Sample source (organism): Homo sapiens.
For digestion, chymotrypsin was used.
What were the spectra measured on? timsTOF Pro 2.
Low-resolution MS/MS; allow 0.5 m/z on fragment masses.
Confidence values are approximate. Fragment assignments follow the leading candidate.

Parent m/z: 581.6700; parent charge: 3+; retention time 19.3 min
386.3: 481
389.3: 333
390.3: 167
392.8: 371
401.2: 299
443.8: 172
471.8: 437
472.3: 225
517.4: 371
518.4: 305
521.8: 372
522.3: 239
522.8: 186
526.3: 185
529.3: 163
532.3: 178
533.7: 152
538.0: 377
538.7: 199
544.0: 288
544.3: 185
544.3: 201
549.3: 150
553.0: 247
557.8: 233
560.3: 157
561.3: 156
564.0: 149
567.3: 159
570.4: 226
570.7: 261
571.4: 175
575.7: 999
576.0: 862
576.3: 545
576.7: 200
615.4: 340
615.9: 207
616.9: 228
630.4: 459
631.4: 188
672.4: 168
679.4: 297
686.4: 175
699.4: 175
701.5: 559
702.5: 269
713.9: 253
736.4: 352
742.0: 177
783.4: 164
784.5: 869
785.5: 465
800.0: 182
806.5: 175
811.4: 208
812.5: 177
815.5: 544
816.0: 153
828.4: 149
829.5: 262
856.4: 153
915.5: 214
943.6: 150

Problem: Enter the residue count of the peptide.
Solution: 16 residues long.

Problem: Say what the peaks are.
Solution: b(4) at 386.3, y(3) at 389.3, b(8)++ at 401.2, y(8)++ at 471.8, y(4) at 517.4, b(10)++ at 521.8, y(9)++ at 529.3, b(15)+++ at 538.0, precursor-H2O+++ at 575.7, y(11)++ at 615.4, y(5) at 630.4, y(5) 13C at 631.4, y(12)++ at 679.4, b(7) at 686.4, y(6) at 701.5, y(6) 13C at 702.5, b(14)++ at 742.0, b(8)-H2O at 783.4, y(14)++ at 800.0, b(15)++ at 806.5, y(15)++ at 828.4, y(7) at 829.5

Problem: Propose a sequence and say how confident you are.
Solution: {"SGKLKGDDLQAIKKEL": "99%"}